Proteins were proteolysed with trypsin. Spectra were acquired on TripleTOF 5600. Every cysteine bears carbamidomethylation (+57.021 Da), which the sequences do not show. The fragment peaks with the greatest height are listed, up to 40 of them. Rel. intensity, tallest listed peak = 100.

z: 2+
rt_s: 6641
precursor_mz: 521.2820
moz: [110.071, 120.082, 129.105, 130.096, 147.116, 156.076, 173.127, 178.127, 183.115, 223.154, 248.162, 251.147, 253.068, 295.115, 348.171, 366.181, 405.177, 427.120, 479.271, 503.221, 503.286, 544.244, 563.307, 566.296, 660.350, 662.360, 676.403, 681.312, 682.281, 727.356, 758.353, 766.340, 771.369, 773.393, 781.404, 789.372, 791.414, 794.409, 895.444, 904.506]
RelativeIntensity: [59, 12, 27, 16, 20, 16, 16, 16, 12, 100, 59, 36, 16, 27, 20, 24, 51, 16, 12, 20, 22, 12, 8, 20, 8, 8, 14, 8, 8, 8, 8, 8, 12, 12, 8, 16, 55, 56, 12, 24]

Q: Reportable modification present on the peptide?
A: None to report.

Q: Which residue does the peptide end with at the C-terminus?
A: Lysine, written K.

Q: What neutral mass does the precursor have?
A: Neutral mass: 1040.549 Da; formula: (m/z − 1.00728) × 2.

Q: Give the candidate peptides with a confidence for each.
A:
1. HIDLSIDTK | 99%

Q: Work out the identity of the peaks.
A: [(147.116, "y1"), (248.162, "y2"), (563.307, "y5"), (791.414, "y7"), (904.506, "y8"), (366.181, "b3"), (566.296, "b5"), (794.409, "b7"), (348.171, "b3-18"), (223.154, "a2"), (110.071, "immonium H")]